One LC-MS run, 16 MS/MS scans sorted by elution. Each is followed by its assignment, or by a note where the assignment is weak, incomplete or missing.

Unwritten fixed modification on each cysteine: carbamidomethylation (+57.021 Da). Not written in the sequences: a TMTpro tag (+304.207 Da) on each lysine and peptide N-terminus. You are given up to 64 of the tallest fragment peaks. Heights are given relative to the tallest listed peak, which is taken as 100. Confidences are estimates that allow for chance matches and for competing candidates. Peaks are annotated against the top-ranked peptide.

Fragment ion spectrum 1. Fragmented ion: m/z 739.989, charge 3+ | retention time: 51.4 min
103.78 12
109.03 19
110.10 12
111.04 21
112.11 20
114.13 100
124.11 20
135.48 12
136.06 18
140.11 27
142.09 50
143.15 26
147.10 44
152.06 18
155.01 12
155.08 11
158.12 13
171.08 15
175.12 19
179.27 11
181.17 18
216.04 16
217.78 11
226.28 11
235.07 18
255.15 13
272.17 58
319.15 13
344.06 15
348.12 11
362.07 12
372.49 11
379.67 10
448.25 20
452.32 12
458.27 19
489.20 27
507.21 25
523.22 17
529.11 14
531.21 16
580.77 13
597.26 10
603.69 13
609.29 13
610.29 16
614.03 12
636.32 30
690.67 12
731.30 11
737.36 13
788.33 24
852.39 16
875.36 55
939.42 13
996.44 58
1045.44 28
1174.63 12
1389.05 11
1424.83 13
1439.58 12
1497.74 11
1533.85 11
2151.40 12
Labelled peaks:
* 175.12 = y1
* 272.17 = y2
* 458.27 = y4
* 788.33 = y6
* 875.36 = y7
* 636.32 = b3
* 737.36 = b4
* 852.39 = b5
* 939.42 = b6
* 996.44 = b7
* 255.15 = y2-NH3
* 1045.44 = y9-CH4SO
* 216.04 = immonium Y(ph)
Call: DESTDSGLSM[+15.9949]SSY[+79.9663]SVPR (very high)
Elemental formula: C81[13C]7H142N21[15N]2O39PS | Protein: Transcriptional coactivator YAP1 (YAP1, P46937) | Measured neutral mass: 2216.945 Da

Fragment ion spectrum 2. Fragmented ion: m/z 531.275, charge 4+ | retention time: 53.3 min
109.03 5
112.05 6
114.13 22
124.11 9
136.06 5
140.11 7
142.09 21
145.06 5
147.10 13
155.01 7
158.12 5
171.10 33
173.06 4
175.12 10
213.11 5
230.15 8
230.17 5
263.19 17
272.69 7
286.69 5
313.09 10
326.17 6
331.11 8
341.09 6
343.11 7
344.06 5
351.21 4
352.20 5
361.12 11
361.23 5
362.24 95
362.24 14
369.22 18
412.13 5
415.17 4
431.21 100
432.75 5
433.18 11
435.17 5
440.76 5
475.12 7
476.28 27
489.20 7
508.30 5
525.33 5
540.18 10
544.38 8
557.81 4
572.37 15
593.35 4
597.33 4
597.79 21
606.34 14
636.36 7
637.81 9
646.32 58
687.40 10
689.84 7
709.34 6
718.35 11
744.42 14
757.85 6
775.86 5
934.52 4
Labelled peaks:
* 175.12 = y1
* 369.22 = y3
* 525.33 = y4
* 440.76 = y7++
* 476.28 = y8++
* 597.79 = y9++
* 646.32 = y10++
* 431.21 = y10+++
* 689.84 = y11++
* 718.35 = y12++
* 775.86 = y13++
* 362.24 = b1
* 572.37 = b3
* 687.40 = b4
* 744.42 = b5
* 351.21 = y3-H2O
* 352.20 = y3-NH3
* 508.30 = y4-NH3
* 636.36 = y5-NH3
* 934.52 = y8-NH3
* 637.81 = y10-NH3++
* 709.34 = y12-H2O++
* 544.38 = a3
* 145.06 = internal-GS
* 173.06 = internal-DG
* 313.09 = internal-PY[+79.9663]-CO
* 326.17 = internal-PLD
* 341.09 = internal-PY[+79.9663]
* 412.13 = internal-PY[+79.9663]A
* 540.18 = internal-PY[+79.9663]AQ
Call: GPLDGSPY[+79.9663]AQVQRPPR (high) / GPLDGS[+79.9663]PYAQVQRPPR (very low)
Too few site-determining ions to place the modification firmly.
Elemental formula: C84[13C]7H146N25[15N]2O29P | Protein: Tensin-2 (TNS2, Q63HR2) | Measured neutral mass: 2121.071 Da

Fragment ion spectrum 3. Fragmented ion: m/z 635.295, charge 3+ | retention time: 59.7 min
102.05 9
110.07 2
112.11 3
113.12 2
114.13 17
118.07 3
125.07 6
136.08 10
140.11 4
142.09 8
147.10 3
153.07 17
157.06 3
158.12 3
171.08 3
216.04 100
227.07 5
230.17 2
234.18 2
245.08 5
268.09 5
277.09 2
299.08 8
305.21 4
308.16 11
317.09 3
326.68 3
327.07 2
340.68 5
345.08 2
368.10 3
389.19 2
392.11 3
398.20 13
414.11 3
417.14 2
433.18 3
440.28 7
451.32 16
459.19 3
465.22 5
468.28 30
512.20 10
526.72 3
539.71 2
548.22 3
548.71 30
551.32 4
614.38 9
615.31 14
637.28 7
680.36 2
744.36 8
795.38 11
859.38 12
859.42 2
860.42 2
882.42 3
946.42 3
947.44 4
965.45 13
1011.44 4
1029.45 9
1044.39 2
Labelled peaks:
* 451.32 = y1
* 614.38 = y2
* 468.28 = b1
* 615.31 = b2
* 744.36 = b3
* 859.38 = b4
* 946.42 = b5
* 551.32 = b2-CH4SO
* 680.36 = b3-CH4SO
* 795.38 = b4-CH4SO
* 882.42 = b5-CH4SO
* 1029.45 = b6-H2O
* 440.28 = a1
* 392.11 = internal-M[+15.9949]ED
* 102.05 = immonium E
* 136.08 = immonium Y
* 216.04 = immonium Y(ph)
* 305.21 = whole tag
Call: YM[+15.9949]EDSTY[+79.9663]YK (high) / YM[+15.9949]EDST[+79.9663]YYK (very low)
Too few site-determining ions to place the modification firmly.
Elemental formula: C70[13C]14H125N12[15N]4O29PS | Protein: Focal adhesion kinase 1 (PTK2, Q05397) | Measured neutral mass: 1902.863 Da

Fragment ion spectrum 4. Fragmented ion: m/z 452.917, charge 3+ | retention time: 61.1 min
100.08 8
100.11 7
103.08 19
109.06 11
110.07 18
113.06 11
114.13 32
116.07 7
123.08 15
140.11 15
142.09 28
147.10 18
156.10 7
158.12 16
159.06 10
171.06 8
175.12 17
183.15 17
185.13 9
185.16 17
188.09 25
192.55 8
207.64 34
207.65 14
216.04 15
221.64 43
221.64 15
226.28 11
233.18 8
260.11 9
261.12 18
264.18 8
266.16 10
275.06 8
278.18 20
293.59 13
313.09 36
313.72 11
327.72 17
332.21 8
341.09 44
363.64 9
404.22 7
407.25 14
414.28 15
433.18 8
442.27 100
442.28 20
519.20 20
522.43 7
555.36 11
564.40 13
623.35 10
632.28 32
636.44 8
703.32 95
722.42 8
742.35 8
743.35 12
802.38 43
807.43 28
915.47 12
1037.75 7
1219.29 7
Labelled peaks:
* 175.12 = y1
* 519.20 = y3
* 632.28 = y4
* 703.32 = y5
* 802.38 = y6
* 915.47 = y7
* 442.27 = b1
* 221.64 = b1++
* 555.36 = b2
* 278.18 = b2++
* 327.72 = b3++
* 414.28 = a1
* 110.07 = immonium H
* 216.04 = immonium Y(ph)
Call: HLVALY[+79.9663]TR (very high)
Elemental formula: C53[13C]7H99N14[15N]2O17P | Protein: Insulin receptor substrate 1 (IRS1, P35568) | Measured neutral mass: 1355.729 Da

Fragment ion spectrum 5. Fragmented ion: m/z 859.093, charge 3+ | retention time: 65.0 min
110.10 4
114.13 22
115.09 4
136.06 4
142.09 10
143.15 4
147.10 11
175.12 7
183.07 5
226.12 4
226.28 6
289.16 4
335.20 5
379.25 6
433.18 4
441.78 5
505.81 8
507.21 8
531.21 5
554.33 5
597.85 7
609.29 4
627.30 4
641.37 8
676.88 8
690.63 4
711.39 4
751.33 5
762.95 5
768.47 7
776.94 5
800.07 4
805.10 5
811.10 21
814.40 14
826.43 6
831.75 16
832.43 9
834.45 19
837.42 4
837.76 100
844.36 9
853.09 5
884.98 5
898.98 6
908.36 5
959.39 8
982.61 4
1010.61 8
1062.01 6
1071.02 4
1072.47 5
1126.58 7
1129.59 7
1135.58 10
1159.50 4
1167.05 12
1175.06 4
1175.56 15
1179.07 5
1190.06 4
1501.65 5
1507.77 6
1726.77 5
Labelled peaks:
* 175.12 = y1
* 908.36 = y6
* 441.78 = b5++
* 1010.61 = b6
* 505.81 = b6++
* 554.33 = b7++
* 597.85 = b8++
* 641.37 = b9++
* 676.88 = b10++
* 776.94 = b12++
* 834.45 = b13++
* 898.98 = b14++
* 1071.02 = b16++
* 844.36 = y6-CH4SO
* 959.39 = y7-CH4SO
* 1072.47 = y8-CH4SO
* 1159.50 = y9-CH4SO
* 1501.65 = y13-CH4SO
* 1726.77 = y15-CH4SO
* 335.20 = b3-NH3++
* 768.47 = b4-NH3
* 711.39 = b11-H2O++
* 1062.01 = b16-H2O++
* 982.61 = a6
* 826.43 = precursor-H3PO4+++
* 837.76 = precursor-CH4SO+++
* 853.09 = precursor-H2O+++
Call: QRPVPQPSSASLDEY[+79.9663]TLM[+15.9949]R (very high)
Elemental formula: C101[13C]7H177N28[15N]2O38PS | Protein: Insulin receptor substrate 2 (IRS2, Q9Y4H2) | Measured neutral mass: 2574.257 Da

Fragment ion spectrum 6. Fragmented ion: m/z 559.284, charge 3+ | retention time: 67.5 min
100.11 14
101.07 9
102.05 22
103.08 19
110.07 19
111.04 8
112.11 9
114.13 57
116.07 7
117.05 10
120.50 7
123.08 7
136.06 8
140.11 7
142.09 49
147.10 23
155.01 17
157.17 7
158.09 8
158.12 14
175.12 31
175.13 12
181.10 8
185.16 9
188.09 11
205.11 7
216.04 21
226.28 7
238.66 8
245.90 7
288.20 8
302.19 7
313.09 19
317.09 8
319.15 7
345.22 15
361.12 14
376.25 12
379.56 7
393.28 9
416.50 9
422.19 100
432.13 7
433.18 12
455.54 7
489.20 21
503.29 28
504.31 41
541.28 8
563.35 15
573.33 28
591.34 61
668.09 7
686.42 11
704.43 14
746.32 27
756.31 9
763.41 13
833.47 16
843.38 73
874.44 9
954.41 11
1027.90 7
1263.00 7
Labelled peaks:
* 175.12 = y1
* 288.20 = y2
* 345.22 = y3
* 503.29 = y5
* 746.32 = y6
* 843.38 = y7
* 422.19 = y7++
* 376.25 = b1
* 504.31 = b2
* 591.34 = b3
* 704.43 = b4
* 833.47 = b5
* 158.09 = y1-NH3
* 954.41 = y8-H2O
* 573.33 = b3-H2O
* 686.42 = b4-H2O
* 563.35 = a3
* 101.07 = immonium Q
* 102.05 = immonium E
* 216.04 = immonium Y(ph)
Call: AQSLEPY[+79.9663]GTGLR (very high)
Elemental formula: C64[13C]7H116N17[15N]2O25P | Protein: KN motif and ankyrin repeat domain-containing protein 2 (KANK2, Q63ZY3) | Measured neutral mass: 1674.830 Da

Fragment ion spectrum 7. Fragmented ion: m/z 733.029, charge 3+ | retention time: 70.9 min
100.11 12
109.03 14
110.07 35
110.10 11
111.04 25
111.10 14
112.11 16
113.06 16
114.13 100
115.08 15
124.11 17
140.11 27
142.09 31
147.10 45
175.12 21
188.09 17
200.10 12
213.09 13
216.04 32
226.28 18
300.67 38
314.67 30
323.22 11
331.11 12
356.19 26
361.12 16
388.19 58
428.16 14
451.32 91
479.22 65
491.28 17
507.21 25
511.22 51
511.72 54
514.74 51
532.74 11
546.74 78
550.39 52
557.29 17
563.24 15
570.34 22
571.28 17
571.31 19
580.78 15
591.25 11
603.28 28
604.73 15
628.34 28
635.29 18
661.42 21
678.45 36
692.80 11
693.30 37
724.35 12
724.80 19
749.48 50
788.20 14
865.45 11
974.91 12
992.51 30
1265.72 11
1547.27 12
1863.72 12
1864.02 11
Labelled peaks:
* 451.32 = y1
* 550.39 = y2
* 678.45 = y3
* 749.48 = y4
* 992.51 = y5
* 491.28 = b2
* 628.34 = b3
* 314.67 = b3++
* 388.19 = b4++
* 511.22 = b6++
* 546.74 = b7++
* 603.28 = b8++
* 724.80 = b9++
* 661.42 = y3-NH3
* 428.16 = internal-ALY[+79.9663]
* 110.07 = immonium H
* 216.04 = immonium Y(ph)
* 511.72 = b6++ isotope
Call: EGHM[+15.9949]MDALY[+79.9663]AQVK (very high)
Elemental formula: C80[13C]14H152N19[15N]4O30PS2 | Protein: Partitioning defective 3 homolog (PARD3, Q8TEW0) | Measured neutral mass: 2196.065 Da

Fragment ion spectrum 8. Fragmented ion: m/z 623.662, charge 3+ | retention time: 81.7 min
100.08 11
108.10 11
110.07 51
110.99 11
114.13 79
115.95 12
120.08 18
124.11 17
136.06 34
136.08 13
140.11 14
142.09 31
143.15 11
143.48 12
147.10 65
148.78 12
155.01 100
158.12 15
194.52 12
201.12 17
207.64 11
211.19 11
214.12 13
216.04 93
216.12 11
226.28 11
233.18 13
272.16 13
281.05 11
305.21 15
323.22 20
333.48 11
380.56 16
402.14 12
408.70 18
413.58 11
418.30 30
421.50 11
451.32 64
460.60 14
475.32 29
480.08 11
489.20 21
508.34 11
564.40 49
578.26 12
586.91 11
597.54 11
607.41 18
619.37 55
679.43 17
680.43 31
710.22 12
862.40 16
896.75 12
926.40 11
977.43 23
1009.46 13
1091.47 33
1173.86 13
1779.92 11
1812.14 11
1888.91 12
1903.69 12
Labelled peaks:
* 451.32 = y1
* 564.40 = y2
* 679.43 = y3
* 418.30 = b1
* 475.32 = b2
* 619.37 = b4
* 862.40 = b5
* 977.43 = b6
* 1091.47 = b7
* 136.08 = immonium Y
* 216.04 = immonium Y(ph)
* 305.21 = whole tag
Call: IGSGY[+79.9663]DNVDIK (very high)
Elemental formula: C67[13C]14H132N15[15N]4O28P | Protein: C-terminal-binding protein 2 (CTBP2, P56545) | Measured neutral mass: 1867.964 Da

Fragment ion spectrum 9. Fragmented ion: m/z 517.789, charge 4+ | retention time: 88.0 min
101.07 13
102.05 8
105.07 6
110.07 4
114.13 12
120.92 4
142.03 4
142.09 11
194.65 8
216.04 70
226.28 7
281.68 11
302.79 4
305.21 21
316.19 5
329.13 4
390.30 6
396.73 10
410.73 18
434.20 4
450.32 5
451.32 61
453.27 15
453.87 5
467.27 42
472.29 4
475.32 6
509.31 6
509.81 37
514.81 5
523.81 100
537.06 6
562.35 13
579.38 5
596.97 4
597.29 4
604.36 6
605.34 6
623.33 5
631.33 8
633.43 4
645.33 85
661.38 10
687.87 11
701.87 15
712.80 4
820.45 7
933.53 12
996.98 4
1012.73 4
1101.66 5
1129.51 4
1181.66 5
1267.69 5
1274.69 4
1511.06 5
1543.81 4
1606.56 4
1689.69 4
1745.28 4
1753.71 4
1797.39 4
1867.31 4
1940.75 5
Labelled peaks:
* 451.32 = y1
* 579.38 = y2
* 820.45 = b4
* 410.73 = b4++
* 933.53 = b5
* 467.27 = b5++
* 523.81 = b6++
* 645.33 = b7++
* 701.87 = b8++
* 562.35 = y2-NH3
* 281.68 = y2-NH3++
* 514.81 = b6-H2O++
* 101.07 = immonium Q
* 102.05 = immonium E
* 216.04 = immonium Y(ph)
* 305.21 = whole tag
Call: RTEELIY[+79.9663]LSQK (very high)
Elemental formula: C77[13C]14H153N18[15N]4O29P | Protein: Rho guanine nucleotide exchange factor 5 (ARHGEF5, Q12774) | Measured neutral mass: 2067.127 Da

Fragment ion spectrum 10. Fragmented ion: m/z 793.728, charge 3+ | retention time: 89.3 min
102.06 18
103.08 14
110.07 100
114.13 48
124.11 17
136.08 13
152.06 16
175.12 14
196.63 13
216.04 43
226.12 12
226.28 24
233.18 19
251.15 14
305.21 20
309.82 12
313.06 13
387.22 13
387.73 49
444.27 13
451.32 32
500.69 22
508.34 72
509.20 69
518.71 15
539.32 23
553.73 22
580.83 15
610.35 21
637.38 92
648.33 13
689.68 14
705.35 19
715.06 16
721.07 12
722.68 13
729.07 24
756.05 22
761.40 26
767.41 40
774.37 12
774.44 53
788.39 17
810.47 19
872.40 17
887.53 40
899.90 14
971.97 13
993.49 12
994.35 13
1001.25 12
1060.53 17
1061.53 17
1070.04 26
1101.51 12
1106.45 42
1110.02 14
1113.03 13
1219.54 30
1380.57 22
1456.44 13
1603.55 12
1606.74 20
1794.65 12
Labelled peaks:
* 451.32 = y1
* 508.34 = y2
* 637.38 = y3
* 774.44 = y4
* 387.73 = y4++
* 887.53 = y5
* 444.27 = y5++
* 580.83 = y7++
* 648.33 = b3
* 705.35 = b4
* 1106.45 = b7
* 1219.54 = b8
* 774.37 = b5-H2O
* 102.06 = immonium E
* 110.07 = immonium H
* 136.08 = immonium Y
* 216.04 = immonium Y(ph)
* 305.21 = whole tag
Call: DNNGSY[+79.9663]ALCLLHEGK (very high)
Elemental formula: C87[13C]14H162N23[15N]4O34PS | Protein: Tyrosine-protein kinase SYK (SYK, P43405) | Measured neutral mass: 2378.162 Da

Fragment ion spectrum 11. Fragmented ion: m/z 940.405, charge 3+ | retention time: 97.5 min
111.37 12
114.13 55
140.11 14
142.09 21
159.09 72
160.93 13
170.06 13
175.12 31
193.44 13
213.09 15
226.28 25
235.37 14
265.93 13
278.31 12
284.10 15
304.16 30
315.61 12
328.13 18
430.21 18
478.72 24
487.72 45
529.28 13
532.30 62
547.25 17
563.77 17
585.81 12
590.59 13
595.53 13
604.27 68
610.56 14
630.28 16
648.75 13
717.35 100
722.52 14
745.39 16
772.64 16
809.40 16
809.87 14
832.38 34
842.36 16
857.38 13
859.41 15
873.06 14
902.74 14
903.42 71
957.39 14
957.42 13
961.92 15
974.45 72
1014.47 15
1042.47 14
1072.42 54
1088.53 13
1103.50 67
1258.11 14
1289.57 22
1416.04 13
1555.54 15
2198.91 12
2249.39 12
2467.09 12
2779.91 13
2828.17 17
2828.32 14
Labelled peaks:
* 175.12 = y1
* 304.16 = y2
* 547.25 = y4
* 604.27 = y5
* 717.35 = y6
* 832.38 = y7
* 903.42 = y8
* 974.45 = y9
* 1103.50 = y10
* 1289.57 = y11
* 630.28 = b3
* 842.36 = b5
* 957.39 = b6
* 1072.42 = b7
* 957.42 = y9-NH3
* 532.30 = b3-H3PO4
* 859.41 = b6-H3PO4
* 2198.91 = b18-NH3
* 213.09 = internal-PD
* 159.09 = immonium W
Call: SAS[+79.9663]PDDDLGSSNWEAADLGNEER (high) / S[+79.9663]ASPDDDLGSSNWEAADLGNEER (very low)
Too few site-determining ions to place the modification firmly.
Elemental formula: C106[13C]7H173N30[15N]2O50P | Protein: Small acidic protein (SMAP, O00193) | Measured neutral mass: 2818.193 Da

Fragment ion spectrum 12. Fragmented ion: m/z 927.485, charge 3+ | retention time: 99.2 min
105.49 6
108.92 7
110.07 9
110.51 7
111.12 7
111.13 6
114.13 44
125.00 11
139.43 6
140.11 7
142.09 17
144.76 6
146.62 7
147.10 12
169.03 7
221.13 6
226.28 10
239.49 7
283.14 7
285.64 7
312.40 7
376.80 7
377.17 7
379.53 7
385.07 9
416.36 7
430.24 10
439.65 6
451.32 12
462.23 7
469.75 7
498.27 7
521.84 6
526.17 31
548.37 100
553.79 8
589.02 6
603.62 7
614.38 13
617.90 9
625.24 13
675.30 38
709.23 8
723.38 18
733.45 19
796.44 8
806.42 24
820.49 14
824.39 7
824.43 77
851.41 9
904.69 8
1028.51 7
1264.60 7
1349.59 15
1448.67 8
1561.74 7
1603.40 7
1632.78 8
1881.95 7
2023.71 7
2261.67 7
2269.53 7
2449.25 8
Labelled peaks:
* 451.32 = y1
* 548.37 = y2
* 733.45 = y4
* 820.49 = y5
* 723.38 = b4
* 824.43 = b5
* 1349.59 = b9
* 1448.67 = b10
* 1561.74 = b11
* 806.42 = b5-H2O
* 796.44 = a5
* 283.14 = internal-PGQ
* 526.17 = internal-PGQY[+79.9663]
* 625.24 = internal-PGQY[+79.9663]V
Call: ESTTTPGQY[+79.9663]VLTGLQSGQPK (high)
Elemental formula: C106[13C]14H197N26[15N]4O42P | Protein: SHC-transforming protein 1 (SHC1, P29353) | Measured neutral mass: 2779.433 Da

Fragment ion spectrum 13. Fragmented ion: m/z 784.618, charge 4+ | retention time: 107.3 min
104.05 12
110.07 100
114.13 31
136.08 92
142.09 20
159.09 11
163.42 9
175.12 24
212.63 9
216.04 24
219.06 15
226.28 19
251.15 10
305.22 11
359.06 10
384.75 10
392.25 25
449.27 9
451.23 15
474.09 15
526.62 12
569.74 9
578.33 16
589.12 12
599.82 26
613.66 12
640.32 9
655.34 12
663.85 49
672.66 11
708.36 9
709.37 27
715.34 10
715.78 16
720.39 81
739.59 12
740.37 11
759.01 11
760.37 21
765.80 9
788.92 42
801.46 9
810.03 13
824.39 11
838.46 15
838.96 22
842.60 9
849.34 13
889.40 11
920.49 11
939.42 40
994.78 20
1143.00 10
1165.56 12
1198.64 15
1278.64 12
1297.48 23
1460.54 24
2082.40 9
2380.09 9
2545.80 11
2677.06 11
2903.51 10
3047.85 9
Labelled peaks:
* 175.12 = y1
* 451.23 = y3
* 1198.64 = y7
* 599.82 = y7++
* 663.85 = y8++
* 720.39 = y9++
* 788.92 = y10++
* 838.46 = y11++
* 613.66 = y12+++
* 392.25 = b1
* 578.33 = b2
* 709.37 = b3
* 824.39 = b4
* 939.42 = b5
* 1297.48 = b7
* 1460.54 = b8
* 655.34 = y8-NH3++
* 251.15 = internal-HL
* 359.06 = internal-DY[+79.9663]
* 474.09 = internal-DDY[+79.9663]
* 589.12 = internal-DDY[+79.9663]D
* 104.05 = immonium M
* 110.07 = immonium H
* 136.08 = immonium Y
* 159.09 = immonium W
* 216.04 = immonium Y(ph)
* 838.96 = y11++ isotope
Call: SWMDDY[+79.9663]DYVHLQGKEEFER (high)
Elemental formula: C125[13C]14H202N29[15N]4O45PS | Protein: Enhancer of filamentation 1 (NEDD9, Q14511) | Measured neutral mass: 3134.443 Da

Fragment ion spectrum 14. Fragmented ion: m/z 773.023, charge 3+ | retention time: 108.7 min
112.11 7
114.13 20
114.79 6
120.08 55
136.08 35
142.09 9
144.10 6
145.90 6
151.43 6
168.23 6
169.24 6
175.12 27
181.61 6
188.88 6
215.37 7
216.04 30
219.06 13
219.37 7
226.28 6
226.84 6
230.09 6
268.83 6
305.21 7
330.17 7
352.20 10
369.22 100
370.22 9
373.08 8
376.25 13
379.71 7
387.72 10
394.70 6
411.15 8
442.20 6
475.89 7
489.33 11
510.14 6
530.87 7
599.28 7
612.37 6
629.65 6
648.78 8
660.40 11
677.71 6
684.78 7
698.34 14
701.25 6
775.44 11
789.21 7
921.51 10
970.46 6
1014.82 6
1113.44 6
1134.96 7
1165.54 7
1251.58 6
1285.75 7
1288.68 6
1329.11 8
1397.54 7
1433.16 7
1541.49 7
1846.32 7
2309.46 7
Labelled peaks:
* 175.12 = y1
* 369.22 = y3
* 599.28 = y5
* 698.34 = y6
* 376.25 = b1
* 489.33 = b2
* 660.40 = b4
* 921.51 = b6
* 352.20 = y3-NH3
* 373.08 = internal-EY[+79.9663]
* 120.08 = immonium F
* 136.08 = immonium Y
* 216.04 = immonium Y(ph)
* 305.21 = whole tag
Call: ALGNNFYEY[+79.9663]YVDDPPR (low) / ALGNNFYEYY[+79.9663]VDDPPR (very low) / ALGNNFY[+79.9663]EYYVDDPPR (very low)
Too few site-determining ions to place the modification firmly.
Protein: GTP cyclohydrolase 1 feedback regulatory protein (GCHFR, P30047) | Measured neutral mass: 2316.047 Da

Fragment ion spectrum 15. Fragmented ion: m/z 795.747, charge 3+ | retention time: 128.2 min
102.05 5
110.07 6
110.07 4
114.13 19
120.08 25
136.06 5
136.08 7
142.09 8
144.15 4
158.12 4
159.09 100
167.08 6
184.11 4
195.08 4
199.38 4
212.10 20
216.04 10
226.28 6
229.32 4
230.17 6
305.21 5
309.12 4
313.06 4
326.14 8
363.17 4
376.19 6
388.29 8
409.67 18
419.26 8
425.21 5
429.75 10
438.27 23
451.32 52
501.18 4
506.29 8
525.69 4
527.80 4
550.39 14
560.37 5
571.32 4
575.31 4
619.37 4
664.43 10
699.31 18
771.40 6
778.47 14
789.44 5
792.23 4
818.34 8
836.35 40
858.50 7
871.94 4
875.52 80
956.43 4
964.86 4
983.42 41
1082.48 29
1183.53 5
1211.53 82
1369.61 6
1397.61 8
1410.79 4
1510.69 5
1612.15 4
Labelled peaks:
* 451.32 = y1
* 550.39 = y2
* 664.43 = y3
* 778.47 = y4
* 875.52 = y5
* 438.27 = y5++
* 419.26 = b1
* 506.29 = b2
* 836.35 = b4
* 983.42 = b5
* 1082.48 = b6
* 1211.53 = b7
* 1397.61 = b8
* 1510.69 = b9
* 858.50 = y5-NH3
* 429.75 = y5-NH3++
* 575.31 = b3-H2O
* 818.34 = b4-H2O
* 1183.53 = a7
* 1369.61 = a8
* 184.11 = internal-PN-CO
* 212.10 = internal-PN
* 326.14 = internal-PNN
* 376.19 = internal-FVE
* 425.21 = internal-PNNV
* 102.05 = immonium E
* 120.08 = immonium F
* 136.08 = immonium Y
* 159.09 = immonium W
* 216.04 = immonium Y(ph)
* 305.21 = whole tag
Call: NSSY[+79.9663]FVEWIPNNVK (very high)
Elemental formula: C95[13C]14H164N21[15N]4O32P | Measured neutral mass: 2384.219 Da

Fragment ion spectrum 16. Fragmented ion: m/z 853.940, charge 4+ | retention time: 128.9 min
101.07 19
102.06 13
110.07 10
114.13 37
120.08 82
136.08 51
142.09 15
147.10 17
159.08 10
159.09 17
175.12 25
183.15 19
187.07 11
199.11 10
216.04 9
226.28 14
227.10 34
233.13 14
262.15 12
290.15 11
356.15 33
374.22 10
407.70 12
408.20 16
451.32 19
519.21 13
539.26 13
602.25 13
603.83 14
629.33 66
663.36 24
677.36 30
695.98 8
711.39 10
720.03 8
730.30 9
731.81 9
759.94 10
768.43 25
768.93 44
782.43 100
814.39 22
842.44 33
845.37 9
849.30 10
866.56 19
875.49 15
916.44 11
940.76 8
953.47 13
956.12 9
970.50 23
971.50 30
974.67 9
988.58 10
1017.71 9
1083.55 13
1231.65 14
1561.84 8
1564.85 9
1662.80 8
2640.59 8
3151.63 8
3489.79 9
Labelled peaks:
* 175.12 = y1
* 290.15 = y2
* 629.33 = y5
* 842.44 = y7
* 970.50 = y8
* 866.56 = b2
* 603.83 = b4++
* 677.36 = b5++
* 782.43 = b7++
* 953.47 = y8-NH3
* 199.11 = internal-PE-CO
* 227.10 = internal-PE
* 356.15 = internal-PEE
* 519.21 = internal-PEEY
* 101.07 = immonium Q
* 102.06 = immonium E
* 120.08 = immonium F
* 136.08 = immonium Y
* 216.04 = immonium Y(ph)
Call: EKPY[+79.9663]FPIPEEYTFIQNVPLEDR (high)
Elemental formula: C144[13C]14H237N30[15N]4O47P | Protein: Heterogeneous nuclear ribonucleoprotein U (HNRNPU, Q00839) | Measured neutral mass: 3411.731 Da

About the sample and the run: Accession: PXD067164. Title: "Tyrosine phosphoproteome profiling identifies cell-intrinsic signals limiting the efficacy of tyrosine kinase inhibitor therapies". The origin of the sample is Homo sapiens. Recorded for this sample: material: cultured cancer cells; medium: RPMI-1640 with 10% FBS; extract: phosphotyrosine peptide immunoprecipitation then Fe-NTA enrichment. Digest: trypsin. Run on Orbitrap Exploris 480, fragmented with HCD.